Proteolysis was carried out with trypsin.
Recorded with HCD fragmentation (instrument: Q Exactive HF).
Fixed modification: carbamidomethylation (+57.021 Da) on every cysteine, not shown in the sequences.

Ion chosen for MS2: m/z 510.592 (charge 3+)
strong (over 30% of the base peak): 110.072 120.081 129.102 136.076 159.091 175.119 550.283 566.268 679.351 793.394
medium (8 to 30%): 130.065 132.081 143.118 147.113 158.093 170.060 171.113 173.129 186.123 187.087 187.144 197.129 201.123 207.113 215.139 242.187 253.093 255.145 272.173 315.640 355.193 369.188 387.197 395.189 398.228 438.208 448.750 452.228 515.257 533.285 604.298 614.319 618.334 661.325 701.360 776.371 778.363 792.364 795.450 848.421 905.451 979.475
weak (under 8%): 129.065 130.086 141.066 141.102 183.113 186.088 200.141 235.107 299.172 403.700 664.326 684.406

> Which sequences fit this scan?
HDGKLWNLNNYR
Reliability: 0.99

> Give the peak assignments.
imm H: 110.072
imm Y: 136.076
y1-NH3: 158.093
imm W: 159.091
y1: 175.119
internal GK: 186.123
internal KL: 242.187
b2: 253.093
b6²⁺: 369.188
b4: 438.208
y3: 452.228
b5-H2O: 533.285
y4: 566.268
y5: 679.351
y6-NH3: 776.371
y6: 793.394
y7: 979.475

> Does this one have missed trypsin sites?
1 skipped, after K4.

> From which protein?
Pre-mRNA-processing-splicing factor 8 (PRPF8, Q6P2Q9), residues 1460 to 1471.